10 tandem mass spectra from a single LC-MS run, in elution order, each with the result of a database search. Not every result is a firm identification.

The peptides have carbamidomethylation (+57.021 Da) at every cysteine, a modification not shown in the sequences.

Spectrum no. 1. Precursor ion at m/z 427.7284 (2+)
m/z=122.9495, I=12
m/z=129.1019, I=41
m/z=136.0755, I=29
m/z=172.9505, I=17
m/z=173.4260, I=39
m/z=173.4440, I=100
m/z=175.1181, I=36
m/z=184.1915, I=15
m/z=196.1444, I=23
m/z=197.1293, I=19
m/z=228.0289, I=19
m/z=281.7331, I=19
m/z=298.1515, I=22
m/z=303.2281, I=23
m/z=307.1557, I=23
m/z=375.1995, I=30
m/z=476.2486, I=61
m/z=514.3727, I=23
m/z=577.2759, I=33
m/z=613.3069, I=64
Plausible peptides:
* QLHTAER (prob. 85%)
* none of these (prob. 15%)
Modifications: none
Precursor error: +1.9 ppm
Backbone bonds with an ion: 4 of 6
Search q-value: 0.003
Protein: Intraflagellar transport protein 172 homolog (Ift172, Q6VH22)
Explained peaks: [(175.1181, "y1"), (298.1515, "y5-H2O^2"), (307.1557, "y5^2"), (375.1995, "y3"), (476.2486, "y4"), (613.3069, "y5")]

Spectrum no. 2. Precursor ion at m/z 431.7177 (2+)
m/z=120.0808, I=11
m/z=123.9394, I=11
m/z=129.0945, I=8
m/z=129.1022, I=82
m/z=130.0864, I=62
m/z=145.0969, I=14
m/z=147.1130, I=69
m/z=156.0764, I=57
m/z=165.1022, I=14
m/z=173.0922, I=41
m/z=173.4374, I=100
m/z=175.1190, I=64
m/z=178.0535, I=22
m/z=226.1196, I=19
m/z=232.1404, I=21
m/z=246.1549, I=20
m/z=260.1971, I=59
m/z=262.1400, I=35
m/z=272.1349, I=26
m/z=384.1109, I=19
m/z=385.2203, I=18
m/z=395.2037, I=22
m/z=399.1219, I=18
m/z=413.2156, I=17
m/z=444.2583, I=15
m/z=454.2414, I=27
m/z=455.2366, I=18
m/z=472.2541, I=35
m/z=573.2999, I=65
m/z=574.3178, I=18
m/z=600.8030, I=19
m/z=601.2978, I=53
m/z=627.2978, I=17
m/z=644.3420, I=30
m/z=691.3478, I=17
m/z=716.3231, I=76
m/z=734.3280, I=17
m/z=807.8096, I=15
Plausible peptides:
* RDLSEDK (prob. 80%)
* none of these (prob. 20%)
Explained peaks: [(129.1022, "y1-H2O"), (130.0864, "y1-NH3"), (147.1130, "y1"), (262.1400, "y2"), (272.1349, "b2"), (385.2203, "b3"), (444.2583, "a4"), (454.2414, "b4-H2O"), (472.2541, "b4"), (573.2999, "a5"), (601.2978, "b5"), (716.3231, "b6")]

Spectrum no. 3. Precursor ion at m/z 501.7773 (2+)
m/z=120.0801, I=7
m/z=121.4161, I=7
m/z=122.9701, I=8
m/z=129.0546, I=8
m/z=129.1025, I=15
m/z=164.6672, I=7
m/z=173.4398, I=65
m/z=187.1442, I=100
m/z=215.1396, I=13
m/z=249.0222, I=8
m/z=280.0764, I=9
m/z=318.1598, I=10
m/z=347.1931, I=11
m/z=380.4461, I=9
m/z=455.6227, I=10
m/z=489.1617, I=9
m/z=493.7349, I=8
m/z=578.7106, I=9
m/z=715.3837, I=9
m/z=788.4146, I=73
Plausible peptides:
* TIAEQLAEK (prob. 50%)
* none of these (prob. 50%)
Explained peaks: [(129.1025, "y1-H2O"), (187.1442, "a2"), (215.1396, "b2"), (347.1931, "y3"), (788.4146, "y7")]

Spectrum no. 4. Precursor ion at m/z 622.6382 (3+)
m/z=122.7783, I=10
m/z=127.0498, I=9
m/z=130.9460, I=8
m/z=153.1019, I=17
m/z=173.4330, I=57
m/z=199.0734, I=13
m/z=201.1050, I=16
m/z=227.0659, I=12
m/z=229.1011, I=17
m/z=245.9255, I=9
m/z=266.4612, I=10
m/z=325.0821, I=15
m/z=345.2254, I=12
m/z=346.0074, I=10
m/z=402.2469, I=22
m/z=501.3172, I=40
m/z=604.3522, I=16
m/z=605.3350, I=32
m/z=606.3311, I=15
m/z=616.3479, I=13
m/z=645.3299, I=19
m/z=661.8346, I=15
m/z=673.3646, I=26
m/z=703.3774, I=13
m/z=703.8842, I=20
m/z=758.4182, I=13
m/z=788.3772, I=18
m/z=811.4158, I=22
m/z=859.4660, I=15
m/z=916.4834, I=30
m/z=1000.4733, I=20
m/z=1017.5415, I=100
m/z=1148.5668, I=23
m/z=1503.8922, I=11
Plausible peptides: unidentified

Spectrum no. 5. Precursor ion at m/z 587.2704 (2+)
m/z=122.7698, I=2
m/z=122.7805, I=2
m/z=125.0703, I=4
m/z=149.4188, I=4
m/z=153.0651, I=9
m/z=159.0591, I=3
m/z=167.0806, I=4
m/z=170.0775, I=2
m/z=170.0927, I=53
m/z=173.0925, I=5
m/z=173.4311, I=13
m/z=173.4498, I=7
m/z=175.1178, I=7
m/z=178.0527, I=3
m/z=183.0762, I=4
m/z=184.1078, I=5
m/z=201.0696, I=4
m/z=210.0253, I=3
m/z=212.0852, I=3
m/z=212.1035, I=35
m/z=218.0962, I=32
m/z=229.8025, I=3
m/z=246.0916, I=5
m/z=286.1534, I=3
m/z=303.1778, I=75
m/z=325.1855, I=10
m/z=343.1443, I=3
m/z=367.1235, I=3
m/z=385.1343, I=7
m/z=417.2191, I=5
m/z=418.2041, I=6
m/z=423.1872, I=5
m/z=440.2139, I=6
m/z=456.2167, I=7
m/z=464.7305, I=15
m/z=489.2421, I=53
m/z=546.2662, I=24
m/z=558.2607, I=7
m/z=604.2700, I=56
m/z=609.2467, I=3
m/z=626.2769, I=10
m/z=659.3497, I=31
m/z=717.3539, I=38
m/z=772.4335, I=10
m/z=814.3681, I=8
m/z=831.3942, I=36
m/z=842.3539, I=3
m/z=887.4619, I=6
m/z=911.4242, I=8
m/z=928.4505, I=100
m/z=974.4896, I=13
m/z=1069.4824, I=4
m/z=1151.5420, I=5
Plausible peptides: no confident match
A peptide near this m/z would explain some peaks: EASDLLEQNR, charge 2, m/z 587.79; its peaks: y1 175.1178, y3 417.2191, y4 546.2662, y5 659.3497, y6 772.4335, y7 887.4619, y8 974.4896

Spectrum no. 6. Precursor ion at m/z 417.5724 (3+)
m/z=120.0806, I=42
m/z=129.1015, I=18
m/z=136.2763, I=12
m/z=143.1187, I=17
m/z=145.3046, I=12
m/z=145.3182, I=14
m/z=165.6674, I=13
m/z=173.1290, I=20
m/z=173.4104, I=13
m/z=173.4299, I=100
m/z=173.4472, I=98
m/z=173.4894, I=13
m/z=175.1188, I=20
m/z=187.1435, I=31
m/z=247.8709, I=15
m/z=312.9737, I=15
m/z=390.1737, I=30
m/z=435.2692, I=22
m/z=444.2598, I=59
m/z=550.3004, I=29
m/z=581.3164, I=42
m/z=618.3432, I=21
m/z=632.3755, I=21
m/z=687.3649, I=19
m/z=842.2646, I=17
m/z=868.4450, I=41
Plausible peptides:
* VGIITWHPTAR (prob. 90%)
Modifications: none
Precursor error: +1.8 ppm
Backbone bonds with an ion: 4 of 10
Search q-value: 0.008
Protein: Coronin-1B (Coro1b, Q9WUM3)
Explained peaks: [(129.1015, "a2"), (175.1188, "y1"), (444.2598, "y4"), (581.3164, "y5"), (868.4450, "y7")]

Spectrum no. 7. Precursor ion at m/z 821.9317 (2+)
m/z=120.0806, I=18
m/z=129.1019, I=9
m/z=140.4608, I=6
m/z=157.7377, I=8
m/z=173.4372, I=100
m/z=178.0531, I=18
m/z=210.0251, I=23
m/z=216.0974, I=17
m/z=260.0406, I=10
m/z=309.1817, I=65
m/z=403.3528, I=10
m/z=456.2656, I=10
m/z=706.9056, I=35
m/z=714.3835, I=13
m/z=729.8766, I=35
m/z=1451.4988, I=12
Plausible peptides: unknown

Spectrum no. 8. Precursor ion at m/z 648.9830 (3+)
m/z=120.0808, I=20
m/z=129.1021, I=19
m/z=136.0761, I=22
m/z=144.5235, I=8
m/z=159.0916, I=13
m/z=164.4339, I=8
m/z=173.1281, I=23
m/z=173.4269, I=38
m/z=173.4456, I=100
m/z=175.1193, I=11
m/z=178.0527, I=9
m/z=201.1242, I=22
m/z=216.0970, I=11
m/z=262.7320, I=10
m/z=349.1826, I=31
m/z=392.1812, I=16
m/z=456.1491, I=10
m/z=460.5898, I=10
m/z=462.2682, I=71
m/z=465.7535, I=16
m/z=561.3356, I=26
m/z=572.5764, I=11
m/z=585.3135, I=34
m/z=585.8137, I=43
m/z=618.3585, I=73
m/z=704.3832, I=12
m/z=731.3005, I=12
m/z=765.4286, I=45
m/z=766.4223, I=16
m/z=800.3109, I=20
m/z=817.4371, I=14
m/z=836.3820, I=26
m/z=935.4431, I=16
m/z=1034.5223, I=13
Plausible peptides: no confident match

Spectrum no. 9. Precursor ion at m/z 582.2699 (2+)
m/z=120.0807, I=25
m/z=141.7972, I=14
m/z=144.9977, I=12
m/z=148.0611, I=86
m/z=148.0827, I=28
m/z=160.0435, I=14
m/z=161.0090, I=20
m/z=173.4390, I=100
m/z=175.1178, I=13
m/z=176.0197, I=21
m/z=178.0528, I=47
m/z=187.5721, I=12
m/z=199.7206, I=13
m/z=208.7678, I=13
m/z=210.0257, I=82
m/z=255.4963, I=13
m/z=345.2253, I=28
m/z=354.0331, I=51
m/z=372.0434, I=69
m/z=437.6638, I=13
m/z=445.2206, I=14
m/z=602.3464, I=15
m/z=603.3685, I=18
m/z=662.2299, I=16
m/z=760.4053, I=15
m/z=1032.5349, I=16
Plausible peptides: unassigned

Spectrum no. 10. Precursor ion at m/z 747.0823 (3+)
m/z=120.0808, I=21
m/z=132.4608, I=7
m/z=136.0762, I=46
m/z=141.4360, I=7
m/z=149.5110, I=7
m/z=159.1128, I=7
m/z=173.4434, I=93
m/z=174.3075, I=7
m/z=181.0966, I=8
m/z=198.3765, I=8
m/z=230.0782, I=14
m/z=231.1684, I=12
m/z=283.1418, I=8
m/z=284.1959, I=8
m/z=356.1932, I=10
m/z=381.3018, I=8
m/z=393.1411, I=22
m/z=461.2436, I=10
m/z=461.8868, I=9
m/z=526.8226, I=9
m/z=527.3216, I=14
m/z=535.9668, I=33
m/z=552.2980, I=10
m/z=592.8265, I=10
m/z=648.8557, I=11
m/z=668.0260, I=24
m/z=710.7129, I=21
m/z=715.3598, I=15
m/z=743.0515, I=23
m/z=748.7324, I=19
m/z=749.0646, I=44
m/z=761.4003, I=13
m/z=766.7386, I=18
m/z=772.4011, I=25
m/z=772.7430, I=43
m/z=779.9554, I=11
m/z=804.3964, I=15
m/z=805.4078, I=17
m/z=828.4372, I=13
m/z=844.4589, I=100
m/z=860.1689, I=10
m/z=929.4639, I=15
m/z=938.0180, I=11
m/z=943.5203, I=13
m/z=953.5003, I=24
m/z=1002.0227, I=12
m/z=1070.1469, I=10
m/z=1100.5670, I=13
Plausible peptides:
* [Acetyl]-STVKEQLIQNLVPEDKLSR (prob. 55%)
* none of these (prob. 45%)
Explained peaks: [(648.8557, "b11^2"), (715.3598, "b6"), (828.4372, "b7"), (844.4589, "y7"), (943.5203, "y8")]

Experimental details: The sample was prepared from Mus musculus. Sample conditions: material: testis lysate; treatment: SLX/SLXL1 antibody immunoprecipitation. Digestion: trypsin. MS/MS fragmentation: HCD.